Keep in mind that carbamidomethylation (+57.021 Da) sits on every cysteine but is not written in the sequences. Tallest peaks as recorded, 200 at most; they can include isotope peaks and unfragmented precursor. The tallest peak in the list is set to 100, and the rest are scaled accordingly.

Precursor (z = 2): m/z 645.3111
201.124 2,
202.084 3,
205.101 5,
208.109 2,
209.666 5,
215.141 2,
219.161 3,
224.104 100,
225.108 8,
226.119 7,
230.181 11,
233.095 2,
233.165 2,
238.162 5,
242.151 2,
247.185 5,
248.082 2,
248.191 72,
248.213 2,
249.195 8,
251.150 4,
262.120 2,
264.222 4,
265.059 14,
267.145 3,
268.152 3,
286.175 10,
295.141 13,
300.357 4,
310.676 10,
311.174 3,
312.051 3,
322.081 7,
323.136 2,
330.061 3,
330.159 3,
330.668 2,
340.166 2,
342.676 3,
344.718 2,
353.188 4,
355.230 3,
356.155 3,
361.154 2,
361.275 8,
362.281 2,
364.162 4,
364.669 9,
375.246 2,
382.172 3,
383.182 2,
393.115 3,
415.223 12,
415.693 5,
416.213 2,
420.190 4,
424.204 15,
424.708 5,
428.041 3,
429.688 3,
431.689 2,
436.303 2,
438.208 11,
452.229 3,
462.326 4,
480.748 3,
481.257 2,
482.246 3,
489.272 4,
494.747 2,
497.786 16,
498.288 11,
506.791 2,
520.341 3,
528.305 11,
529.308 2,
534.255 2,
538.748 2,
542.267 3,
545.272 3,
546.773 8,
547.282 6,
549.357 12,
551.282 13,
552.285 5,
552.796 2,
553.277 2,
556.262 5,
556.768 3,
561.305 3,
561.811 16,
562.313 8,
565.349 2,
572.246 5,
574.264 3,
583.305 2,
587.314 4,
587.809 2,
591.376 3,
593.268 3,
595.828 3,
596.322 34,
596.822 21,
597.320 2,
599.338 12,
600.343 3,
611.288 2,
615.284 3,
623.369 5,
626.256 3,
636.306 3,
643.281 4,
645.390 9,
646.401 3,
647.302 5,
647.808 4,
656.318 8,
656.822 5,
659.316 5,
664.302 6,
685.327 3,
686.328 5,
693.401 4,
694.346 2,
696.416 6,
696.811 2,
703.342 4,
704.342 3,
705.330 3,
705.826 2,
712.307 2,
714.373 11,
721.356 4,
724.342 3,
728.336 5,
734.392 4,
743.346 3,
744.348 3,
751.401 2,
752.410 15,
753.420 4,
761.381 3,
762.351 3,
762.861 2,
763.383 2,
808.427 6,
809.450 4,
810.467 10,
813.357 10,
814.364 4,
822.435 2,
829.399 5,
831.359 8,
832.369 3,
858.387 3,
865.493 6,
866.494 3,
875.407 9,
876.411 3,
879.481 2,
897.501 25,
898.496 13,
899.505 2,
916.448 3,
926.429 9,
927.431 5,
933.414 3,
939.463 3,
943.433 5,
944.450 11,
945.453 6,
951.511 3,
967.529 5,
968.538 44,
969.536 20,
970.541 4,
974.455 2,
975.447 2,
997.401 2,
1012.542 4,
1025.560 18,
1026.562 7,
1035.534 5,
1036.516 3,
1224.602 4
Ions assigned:
* 248.191 = y2 +PK(+4.03)
* 361.275 = y3 +L
* 462.326 = y4 +T
* 549.357 = y5 +S
* 810.467 = y7 +NF
* 897.501 = y8 +S
* 968.538 = y9 +A
* 1025.560 = y10 +G
* 561.811 = y11^2 +P
* 265.059 = b2 +S(+79.97)P
* 322.081 = b3 +G
* 393.115 = b4 +A
* 230.181 = y2-18
* 951.511 = y9-17
* 224.104 = b3-98
* 295.141 = b4-98
* 382.172 = b5-98
* 643.281 = b7-98
* 831.359 = b9-98
* 944.450 = b10-98
* 596.322 = parent-98^2
* 636.306 = parent-18^2
* 202.084 = internal SN
* 215.141 = internal TL
* 226.119 = internal PGA
* 262.120 = internal NF
* 420.190 = internal ASNF
* 574.264 = internal PGASNF
* 225.108 = b3-98+i
* 249.195 = y2+i
* 362.281 = y3+i
* 562.313 = y11^2+i
* 596.822 = parent-98^2+i
* 597.320 = parent-98^2+2i
* 832.369 = b9-98+i
* 945.453 = b10-98+i
* 969.536 = y9+i
* 970.541 = y9+2i
* 1026.562 = y10+i
Possible sequences:
1. S(+79.97)PGASNFSTLPK(+4.03): confident
Theoretical neutral mass: 1288.6002 Da
Mass error: +5.7 ppm
Bond coverage: 9 of 11
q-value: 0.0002
From protein: Ubiquitin carboxyl-terminal hydrolase 15 (USP15, Q9Y4E8)
Position in protein: 229-240
Taxon: Homo sapiens
Residues whose order the peaks leave open: N6-F7, P11-K12

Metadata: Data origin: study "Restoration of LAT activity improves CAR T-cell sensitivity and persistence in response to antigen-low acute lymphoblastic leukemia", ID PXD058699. Sample source (organism): Homo sapiens. Recorded for this sample: strain: Jurkat (CD22BBz CAR clone) co-incubated with NALM6; material: cells; time: 15 min co-incubation; extract: phosphopeptides (TiO2 and Fe-NTA enrichment); fraction: high pH fraction 11. Protease for the digest: trypsin. The measurements used Q Exactive HF-X as the mass spectrometer and HCD for fragmentation.